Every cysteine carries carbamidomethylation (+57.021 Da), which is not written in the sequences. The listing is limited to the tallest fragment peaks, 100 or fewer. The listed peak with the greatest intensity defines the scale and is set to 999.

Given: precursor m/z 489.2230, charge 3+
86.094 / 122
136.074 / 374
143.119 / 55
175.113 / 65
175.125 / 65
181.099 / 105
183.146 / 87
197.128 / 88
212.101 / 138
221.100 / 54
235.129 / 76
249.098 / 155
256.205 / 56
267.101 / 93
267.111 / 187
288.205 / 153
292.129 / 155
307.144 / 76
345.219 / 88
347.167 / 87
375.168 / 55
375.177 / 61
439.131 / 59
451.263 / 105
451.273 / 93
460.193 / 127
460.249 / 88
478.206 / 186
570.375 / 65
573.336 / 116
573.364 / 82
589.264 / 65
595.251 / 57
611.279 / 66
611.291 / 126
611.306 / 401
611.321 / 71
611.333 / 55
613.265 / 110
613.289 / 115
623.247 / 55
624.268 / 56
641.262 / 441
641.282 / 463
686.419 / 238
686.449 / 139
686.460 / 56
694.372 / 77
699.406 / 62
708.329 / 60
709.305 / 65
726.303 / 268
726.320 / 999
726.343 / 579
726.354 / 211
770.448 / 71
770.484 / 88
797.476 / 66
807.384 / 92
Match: EHPNYVDCYLR
Confidence: confident
Modifications: only the fixed ones
Precursor error: +1.1 ppm
Intensity explained: 38%
Protein match: RNA polymerase-associated protein CTR9 homolog (CTR9, Q6PD62)
Protein positions: 526-536
Organism: Homo sapiens
Neutral mass: 1464.647 Da
Stretches of unproven order: E1-H2, P3-N4, L10-R11
Peaks accounted for: 726.320: y5, 641.262: b5, 136.074: Y immonium, 267.111: b2, 478.206: b4, 249.098: b2-H2O, 288.205: y2, 460.193: b4-H2O, 611.291: y4, 86.094: L/I immonium, 451.263: y3, 807.384: y6-H2O, 709.305: y5-NH3, 623.247: b5-H2O

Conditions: The sample originates from Homo sapiens. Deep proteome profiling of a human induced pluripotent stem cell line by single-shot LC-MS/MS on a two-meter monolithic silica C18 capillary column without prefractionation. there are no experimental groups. The proteins were cleaved with trypsin. Mass spectrometer: TripleTOF 5600.